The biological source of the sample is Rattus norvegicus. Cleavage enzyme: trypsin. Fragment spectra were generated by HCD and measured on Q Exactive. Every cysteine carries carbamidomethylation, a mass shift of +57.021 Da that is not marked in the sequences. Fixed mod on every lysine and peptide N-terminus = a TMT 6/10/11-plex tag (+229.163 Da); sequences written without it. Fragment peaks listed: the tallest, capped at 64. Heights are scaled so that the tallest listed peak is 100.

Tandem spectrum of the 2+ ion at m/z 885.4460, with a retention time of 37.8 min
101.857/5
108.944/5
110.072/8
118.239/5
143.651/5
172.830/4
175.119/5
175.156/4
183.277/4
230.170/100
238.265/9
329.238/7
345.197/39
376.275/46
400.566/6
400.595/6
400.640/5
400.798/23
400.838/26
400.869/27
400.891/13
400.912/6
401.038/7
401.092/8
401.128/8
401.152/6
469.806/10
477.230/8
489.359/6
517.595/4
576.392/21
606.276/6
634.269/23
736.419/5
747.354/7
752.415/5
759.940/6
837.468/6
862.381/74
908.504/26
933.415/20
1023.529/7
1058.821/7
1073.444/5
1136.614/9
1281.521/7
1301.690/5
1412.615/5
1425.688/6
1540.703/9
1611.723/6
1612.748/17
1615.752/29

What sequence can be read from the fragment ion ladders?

A neutral mass of 1768.877 Da follows from the precursor at m/z 885.4460 with charge 2+.

In the y series, reading runs from the C-terminus and begins at water plus a proton (19.018):
y1 376.275: +357.257 = K(+229.16)
y2 489.359: +113.084 = L/I
y3 576.392: +87.033 = S
y4 736.419: +160.027 = C(+57.02)
y5 837.468: +101.049 = T
y6 908.504: +71.036 = A
y7 1023.529: +115.025 = D
y8 1136.614: +113.085 = L/I
y10 1425.688: +289.074 = maybe C(+57.02) + E; order not shown
From the last y ion to the whole peptide (MH+): 344.20 = possibly D, after taking off the terminal +229.16

The b series goes from the N-terminus, and its starting value is a proton (1.007):
b1 345.197: +344.190 = possibly D, after taking off the terminal +229.16
b3 634.269: +289.072 = maybe C(+57.02) + E; order not shown
b4 747.354: +113.085 = L/I
b5 862.381: +115.027 = D
b6 933.415: +71.034 = A
b ion 1281.521: +348.106 = residues not identified by this step
MH+ minus water minus the last b ion: 470.35 = maybe K(+229.16) + L/I; order not shown

These singly charged ions give only part of the sequence: [gap 344.190][gap 289.072]LDATCSLK. Any L could be I.

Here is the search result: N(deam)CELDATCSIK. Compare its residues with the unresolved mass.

(tmt)-N(deam) weighs 344.190, for the gap of 344.190.
C(cam)E weighs 289.073, for the gap of 289.072.
Whole peptide: calculated 1768.874 Da, measured 1768.877.

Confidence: secure, 99%
Peak assignments: 376.275 -> y1, 489.359 -> y2, 576.392 -> y3, 736.419 -> y4, 837.468 -> y5, 908.504 -> y6, 1023.529 -> y7, 1136.614 -> y8, 1425.688 -> y10, 345.197 -> b1, 634.269 -> b3, 747.354 -> b4, 862.381 -> b5, 933.415 -> b6, 1281.521 -> b9, 477.230 -> a2, 606.276 -> a3, 230.170 -> whole tag